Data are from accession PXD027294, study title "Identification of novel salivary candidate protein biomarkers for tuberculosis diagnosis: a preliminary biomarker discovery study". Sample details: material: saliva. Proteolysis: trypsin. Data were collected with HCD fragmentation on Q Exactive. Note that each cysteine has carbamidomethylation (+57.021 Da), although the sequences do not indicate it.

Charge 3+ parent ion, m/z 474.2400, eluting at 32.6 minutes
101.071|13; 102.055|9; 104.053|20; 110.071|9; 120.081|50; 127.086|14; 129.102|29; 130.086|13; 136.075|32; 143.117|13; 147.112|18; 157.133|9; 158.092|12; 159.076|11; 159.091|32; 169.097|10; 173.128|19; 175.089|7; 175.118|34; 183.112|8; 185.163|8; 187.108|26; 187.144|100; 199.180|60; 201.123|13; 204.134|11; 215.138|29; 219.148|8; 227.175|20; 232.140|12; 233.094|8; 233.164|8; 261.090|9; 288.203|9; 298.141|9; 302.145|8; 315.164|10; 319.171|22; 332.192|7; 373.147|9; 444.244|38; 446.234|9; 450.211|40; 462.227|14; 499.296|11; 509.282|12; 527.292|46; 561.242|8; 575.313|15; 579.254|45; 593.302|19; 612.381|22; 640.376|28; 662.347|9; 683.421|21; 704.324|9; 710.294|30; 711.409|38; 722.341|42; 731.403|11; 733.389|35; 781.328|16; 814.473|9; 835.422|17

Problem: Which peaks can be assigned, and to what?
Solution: b(5) (527.292) | y(5) (579.254) | y(4) (450.211) | b(7) (711.409) | y(1) (175.118) | y(6) (710.294) | b(6) (640.376) | a(6) (612.381) | y(3) (319.171) | a(7) (683.421) | imm M (104.053) | y(7) (781.328) | y(2) (232.140) | b(5)-H2O (509.282) | y(1)-NH3 (158.092) | a(5) (499.296) | imm E (102.055) | y(3)-NH3 (302.145) | y(5)-H2O (561.242)

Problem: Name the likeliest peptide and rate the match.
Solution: RPVSSIAMEMSGR - 0.99

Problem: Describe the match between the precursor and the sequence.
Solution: Error in ppm: +1.3 (calculated m/z 474.2394).

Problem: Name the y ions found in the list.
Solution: y1, y2, y3, y4, y5, y6 and y7.